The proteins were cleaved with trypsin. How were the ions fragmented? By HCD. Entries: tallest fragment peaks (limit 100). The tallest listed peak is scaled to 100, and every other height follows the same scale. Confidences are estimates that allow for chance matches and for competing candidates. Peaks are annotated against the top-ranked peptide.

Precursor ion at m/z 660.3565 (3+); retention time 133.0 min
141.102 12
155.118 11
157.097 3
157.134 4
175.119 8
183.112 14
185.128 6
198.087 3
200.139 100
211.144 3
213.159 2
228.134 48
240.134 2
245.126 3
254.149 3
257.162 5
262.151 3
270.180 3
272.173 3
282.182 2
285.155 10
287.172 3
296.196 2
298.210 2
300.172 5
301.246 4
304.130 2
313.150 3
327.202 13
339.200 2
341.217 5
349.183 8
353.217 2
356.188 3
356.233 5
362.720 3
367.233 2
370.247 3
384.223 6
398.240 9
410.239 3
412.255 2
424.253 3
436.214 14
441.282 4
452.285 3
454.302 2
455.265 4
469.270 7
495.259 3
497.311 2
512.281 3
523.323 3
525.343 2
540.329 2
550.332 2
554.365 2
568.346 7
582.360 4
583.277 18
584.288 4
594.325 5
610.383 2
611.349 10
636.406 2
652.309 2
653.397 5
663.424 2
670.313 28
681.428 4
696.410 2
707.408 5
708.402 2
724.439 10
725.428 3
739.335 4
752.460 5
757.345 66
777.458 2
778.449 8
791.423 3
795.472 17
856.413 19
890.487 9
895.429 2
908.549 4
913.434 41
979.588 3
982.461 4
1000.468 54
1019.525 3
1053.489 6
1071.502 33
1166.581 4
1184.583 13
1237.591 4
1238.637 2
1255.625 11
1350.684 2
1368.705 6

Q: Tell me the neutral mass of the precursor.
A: Taking the proton mass 1.00728 off the m/z and then multiplying by 3 gives 1978.048 Da.

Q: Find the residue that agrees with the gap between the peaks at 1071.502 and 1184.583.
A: Between the peaks lies a gap of 113.081, matching leucine or isoleucine (L/I), for which the residue mass is 113.084.

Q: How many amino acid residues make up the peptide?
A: 21 amino acid residues.

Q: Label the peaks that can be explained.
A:
- 175.119: y(1) +R
- 262.151: y(2) +S
- 349.183: y(3) +S
- 436.214: y(4) +S
- 583.277: y(5) +F
- 670.313: y(6) +S
- 757.345: y(7) +S
- 856.413: y(8) +V
- 913.434: y(9) +G
- 1000.468: y(10) +S
- 1071.502: y(11) +A
- 1184.583: y(12) +L
- 1255.625: y(13) +A
- 1368.705: y(14) +L
- 228.134: b(2) +NI
- 327.202: b(3) +V
- 384.223: b(4) +G
- 455.265: b(5) +A
- 512.281: b(6) +G
- 611.349: b(7) +V
- 724.439: b(8) +L
- 795.472: b(9) +A
- 908.549: b(10) +L
- 979.588: b(11) +A
- 245.126: y(2)-17
- 652.309: y(6)-18
- 739.335: y(7)-18
- 895.429: y(9)-18
- 982.461: y(10)-18
- 1053.489: y(11)-18
- 1166.581: y(12)-18
- 584.288: y(12)-17^2
- 495.259: b(6)-17
- 594.325: b(7)-17
- 707.408: b(8)-17
- 777.458: b(9)-18
- 778.449: b(9)-17
- 200.139: a(2)
- 157.097: internal VG
- 157.134: internal LA-28
- 185.128: internal LA
- 213.159: internal IV
- 270.180: internal IVG
- 285.155: internal VGAG
- 298.210: internal LAL
- 341.217: internal IVGA

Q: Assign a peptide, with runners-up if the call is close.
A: {"NIVGAGVLALASGVSSFSSSR": "99%"}